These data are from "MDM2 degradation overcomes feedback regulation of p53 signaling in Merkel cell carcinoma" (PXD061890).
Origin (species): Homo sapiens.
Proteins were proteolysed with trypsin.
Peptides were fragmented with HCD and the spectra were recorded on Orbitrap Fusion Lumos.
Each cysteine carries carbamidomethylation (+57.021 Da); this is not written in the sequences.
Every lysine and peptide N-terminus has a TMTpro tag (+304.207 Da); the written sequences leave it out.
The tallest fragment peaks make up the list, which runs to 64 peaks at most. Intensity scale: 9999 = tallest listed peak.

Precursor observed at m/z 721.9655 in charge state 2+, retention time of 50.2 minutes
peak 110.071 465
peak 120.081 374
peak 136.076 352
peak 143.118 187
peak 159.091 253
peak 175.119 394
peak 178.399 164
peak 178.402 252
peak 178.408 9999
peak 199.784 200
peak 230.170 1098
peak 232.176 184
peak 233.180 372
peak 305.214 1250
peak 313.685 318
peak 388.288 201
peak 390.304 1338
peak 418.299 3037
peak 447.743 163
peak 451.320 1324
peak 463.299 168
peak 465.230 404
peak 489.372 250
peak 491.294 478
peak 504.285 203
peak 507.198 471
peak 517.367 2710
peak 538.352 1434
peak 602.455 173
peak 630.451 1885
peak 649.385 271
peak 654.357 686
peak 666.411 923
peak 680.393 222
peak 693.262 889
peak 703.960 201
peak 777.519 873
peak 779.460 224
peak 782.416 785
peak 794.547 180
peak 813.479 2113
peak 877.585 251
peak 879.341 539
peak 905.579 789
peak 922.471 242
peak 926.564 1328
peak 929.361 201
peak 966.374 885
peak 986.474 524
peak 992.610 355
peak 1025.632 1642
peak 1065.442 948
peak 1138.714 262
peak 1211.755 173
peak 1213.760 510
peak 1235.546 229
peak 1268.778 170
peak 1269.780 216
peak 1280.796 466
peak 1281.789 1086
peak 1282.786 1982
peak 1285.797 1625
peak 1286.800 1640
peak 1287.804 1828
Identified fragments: {"y1": 451.320, "y2": 538.352, "y3": 666.411, "y4": 813.479, "y5": 926.564, "y6": 1025.632, "b1": 418.299, "b2": 517.367, "b3": 630.451, "b4": 777.519, "b5": 905.579, "b6": 992.610, "y3-NH3": 649.385, "a1": 390.304, "a2": 489.372, "a3": 602.455, "a5": 877.585, "F immonium": 120.081, "cleaved tag": 305.214}
Shortlist:
1) IVIFQSK | probable
2) LVIFQSK | outside chance
Leucine and isoleucine cannot be told apart here.
PTMs: only the fixed ones | Share of listed intensity explained: 40% | Observed mass: 1441.916 Da | Residues the ladder does not order: none